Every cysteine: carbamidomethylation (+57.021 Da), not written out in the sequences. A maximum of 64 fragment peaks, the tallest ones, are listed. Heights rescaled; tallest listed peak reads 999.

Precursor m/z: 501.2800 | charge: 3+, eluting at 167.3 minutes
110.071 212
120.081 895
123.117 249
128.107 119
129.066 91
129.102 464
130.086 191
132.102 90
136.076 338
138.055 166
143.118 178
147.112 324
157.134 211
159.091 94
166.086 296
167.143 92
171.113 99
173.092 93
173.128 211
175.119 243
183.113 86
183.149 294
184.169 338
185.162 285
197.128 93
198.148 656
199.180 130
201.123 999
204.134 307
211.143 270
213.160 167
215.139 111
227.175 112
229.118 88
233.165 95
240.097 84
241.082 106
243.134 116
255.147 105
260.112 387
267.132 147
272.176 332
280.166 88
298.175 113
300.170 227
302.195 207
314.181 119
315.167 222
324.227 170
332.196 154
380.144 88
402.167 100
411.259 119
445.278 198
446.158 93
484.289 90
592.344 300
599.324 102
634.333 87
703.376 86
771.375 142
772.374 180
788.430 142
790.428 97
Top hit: ISPLLEEQFLQGK
Conf.: 0.99
Modified residues: none; Error: -0.4 ppm; Intensity explained: 39%; Cleavages seen: 8 of 12; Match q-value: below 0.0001; Source protein: Small ribosomal subunit protein eS8 (rps8, P62247); Position in protein: 158-170; Protein's organism: Danio rerio
Fragment annotation: 120.08 -> immonium F, 129.10 -> y1-H2O, 130.09 -> y1-NH3, 147.11 -> y1, 173.13 -> a2, 183.11 -> b2-H2O, 201.12 -> b2, 204.13 -> y2, 280.17 -> b3-H2O, 298.18 -> b3, 314.18 -> y3-H2O, 315.17 -> y3-NH3, 324.23 -> internal PLL, 332.20 -> y3, 411.26 -> b4, 445.28 -> y4, 592.34 -> y5, 703.38 -> y6-NH3

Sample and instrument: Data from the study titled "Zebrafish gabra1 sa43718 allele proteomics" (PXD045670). The sample was sourced from Danio rerio. Conditions of this sample: material: whole brain homogenate. Digestion enzyme: trypsin. The mass spectrometer was Q Exactive.